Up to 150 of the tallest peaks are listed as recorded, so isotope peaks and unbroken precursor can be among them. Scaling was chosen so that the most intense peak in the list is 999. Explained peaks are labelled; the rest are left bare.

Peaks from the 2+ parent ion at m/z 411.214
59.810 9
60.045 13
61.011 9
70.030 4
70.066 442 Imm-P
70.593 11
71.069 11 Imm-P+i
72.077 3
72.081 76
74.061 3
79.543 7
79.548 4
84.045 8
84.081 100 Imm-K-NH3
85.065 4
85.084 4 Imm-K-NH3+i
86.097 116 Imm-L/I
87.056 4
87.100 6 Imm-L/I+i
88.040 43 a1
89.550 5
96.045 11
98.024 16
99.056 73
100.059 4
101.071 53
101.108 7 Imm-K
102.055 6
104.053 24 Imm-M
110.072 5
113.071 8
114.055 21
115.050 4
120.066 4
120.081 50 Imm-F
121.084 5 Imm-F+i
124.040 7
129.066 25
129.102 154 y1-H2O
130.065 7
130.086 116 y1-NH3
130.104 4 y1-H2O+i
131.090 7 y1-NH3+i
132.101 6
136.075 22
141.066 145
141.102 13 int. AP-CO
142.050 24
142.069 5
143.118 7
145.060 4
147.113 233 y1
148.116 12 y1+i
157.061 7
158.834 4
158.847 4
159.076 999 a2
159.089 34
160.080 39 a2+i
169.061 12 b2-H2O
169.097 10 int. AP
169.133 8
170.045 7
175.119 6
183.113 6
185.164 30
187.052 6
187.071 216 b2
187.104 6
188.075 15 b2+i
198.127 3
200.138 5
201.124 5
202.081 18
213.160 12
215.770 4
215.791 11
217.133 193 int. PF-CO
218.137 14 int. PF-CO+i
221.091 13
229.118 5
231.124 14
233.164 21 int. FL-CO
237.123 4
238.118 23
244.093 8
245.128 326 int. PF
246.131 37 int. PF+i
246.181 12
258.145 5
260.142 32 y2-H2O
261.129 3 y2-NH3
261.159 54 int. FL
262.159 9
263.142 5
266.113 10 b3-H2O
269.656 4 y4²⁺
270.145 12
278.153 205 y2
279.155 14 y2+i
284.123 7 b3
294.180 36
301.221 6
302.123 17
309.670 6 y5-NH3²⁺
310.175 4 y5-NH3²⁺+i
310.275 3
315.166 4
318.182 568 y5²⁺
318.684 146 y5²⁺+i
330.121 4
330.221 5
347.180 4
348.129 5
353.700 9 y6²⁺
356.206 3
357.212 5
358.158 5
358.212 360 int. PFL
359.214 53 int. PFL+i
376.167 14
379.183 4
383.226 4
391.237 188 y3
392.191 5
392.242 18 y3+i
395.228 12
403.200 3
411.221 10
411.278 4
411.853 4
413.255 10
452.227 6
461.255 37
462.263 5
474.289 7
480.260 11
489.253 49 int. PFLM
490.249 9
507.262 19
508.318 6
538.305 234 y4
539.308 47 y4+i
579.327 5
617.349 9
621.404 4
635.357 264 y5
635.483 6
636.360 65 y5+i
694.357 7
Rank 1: DAPFLMK
Estimated confidence: firm
Calculated monoisotopic mass: 820.4153 Da
Cleavages seen: 6 of 6
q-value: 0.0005
Protein match: Glycosyl hydrolase, family 2 (PBR_2074, D8DY38)
Residues: 473-479
Taxon: Segatella baroniae
Precursor neutral mass: 820.413 Da
Order not fixed by the main ion series: none

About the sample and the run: The sample derives from Segatella baroniae B14. Sample details: strain: B14; material: cells; medium: M2-B. The peptides come from proteins digested with trypsin. The instrument was Q Exactive HF, and the fragmentation method was HCD.